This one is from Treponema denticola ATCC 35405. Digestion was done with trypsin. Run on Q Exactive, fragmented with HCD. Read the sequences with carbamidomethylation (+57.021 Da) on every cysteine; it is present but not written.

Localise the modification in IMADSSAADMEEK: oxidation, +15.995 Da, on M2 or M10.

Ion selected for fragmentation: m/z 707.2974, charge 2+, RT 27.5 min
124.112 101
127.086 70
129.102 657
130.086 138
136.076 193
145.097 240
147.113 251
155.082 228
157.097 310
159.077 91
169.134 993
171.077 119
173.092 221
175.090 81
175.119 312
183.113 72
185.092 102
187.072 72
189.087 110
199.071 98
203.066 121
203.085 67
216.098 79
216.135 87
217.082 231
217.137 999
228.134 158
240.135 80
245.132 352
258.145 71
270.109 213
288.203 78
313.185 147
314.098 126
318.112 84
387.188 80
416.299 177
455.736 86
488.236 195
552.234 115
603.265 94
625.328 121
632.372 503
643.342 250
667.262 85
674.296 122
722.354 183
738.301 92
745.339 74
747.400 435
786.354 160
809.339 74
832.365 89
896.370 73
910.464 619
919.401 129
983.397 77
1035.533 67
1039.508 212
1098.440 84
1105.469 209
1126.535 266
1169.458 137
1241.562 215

Localization to M10 is in line with b2 at 245.132, y4 at 552.234 and y11 at 1169.458; localization to M2 is not. M10 bears the modification, and the peptide is IMADSSAADM[Oxidation]EEK.

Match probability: 99%
Peak annotations:
147.113	y1 +K
552.234	y4 +M[Oxidation]EE
667.262	y5 +D
738.301	y6 +A
809.339	y7 +A
896.370	y8 +S
983.397	y9 +S
1098.440	y10 +D
1169.458	y11 +A
245.132	b2 +IM
129.102	y1-18
130.086	y1-17
258.145	y2-18
387.188	y3-18
488.236	y4-64
603.265	y5-64
674.296	y6-64
745.339	y7-64
832.365	y8-64
919.401	y9-64
1105.469	y11-64
217.137	a2
318.112	MAD internal